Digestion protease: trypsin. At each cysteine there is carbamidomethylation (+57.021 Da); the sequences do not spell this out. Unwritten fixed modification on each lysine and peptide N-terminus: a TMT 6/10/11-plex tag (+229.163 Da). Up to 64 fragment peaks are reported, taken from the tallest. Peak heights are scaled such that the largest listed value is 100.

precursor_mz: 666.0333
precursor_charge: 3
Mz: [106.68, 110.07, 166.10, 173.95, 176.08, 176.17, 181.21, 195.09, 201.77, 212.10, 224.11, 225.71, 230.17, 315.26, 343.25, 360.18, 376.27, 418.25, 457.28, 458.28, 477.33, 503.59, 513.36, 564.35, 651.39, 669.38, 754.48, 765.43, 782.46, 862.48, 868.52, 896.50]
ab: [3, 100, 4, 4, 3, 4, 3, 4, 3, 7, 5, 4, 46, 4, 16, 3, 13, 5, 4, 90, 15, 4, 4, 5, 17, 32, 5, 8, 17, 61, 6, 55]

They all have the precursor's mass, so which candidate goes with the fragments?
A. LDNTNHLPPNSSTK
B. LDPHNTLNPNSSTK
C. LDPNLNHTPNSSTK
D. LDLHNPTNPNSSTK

C fits best.

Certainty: 99%
Peak annotations: 110.07 is imm(H); 212.10 is int(PN); 230.17 is tag ion; 315.26 is a1; 343.25 is b1; 376.27 is y1; 458.28 is b2; 477.33 is y2; 564.35 is y3; 651.39 is y4; 669.38 is b4; 765.43 is y5; 782.46 is b5; 862.48 is y6; 896.50 is b6